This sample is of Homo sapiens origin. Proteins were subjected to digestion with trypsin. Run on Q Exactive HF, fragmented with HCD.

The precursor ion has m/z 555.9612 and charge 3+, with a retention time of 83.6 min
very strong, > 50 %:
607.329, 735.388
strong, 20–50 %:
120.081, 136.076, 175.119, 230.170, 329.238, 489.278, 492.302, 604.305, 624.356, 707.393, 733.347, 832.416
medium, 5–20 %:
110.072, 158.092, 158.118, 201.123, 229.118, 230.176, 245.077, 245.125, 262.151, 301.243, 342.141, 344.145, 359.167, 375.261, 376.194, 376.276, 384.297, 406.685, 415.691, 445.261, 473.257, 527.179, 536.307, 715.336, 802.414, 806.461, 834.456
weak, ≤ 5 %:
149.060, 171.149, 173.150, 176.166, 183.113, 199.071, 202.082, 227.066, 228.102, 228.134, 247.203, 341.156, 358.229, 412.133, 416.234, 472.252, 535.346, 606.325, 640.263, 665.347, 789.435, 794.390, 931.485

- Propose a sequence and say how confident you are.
  [TMT6plex]-VYDQVVEDLNSR [0.99]

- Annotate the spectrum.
  imm Y = 136.076 | y1-NH3 = 158.092 | y1 = 175.119 | int(VE-CO) = 201.123 | int(NS) = 202.082 | int(ED-H2O) = 227.066 | int(QV) = 228.134 | int(VE) = 229.118 | intact tag = 230.170 | int(ED) = 245.077 | y2-NH3 = 245.125 | y2 = 262.151 | a1 = 301.243 | b1 = 329.238 | int(VED) = 344.145 | y3-NH3 = 359.167 | y3 = 376.194 | y4-NH3 = 472.252 | y4 = 489.278 | b2 = 492.302 | y5 = 604.305 | b3 = 607.329 | a4 = 707.393 | y6-H2O = 715.336 | y6 = 733.347 | b4 = 735.388 | a5 = 806.461 | y7 = 832.416 | b5 = 834.456 | y8 = 931.485

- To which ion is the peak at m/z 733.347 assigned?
  m/z 733.347 is identified as y6, representing the last 6 residues (EDLNSR), charge 1+.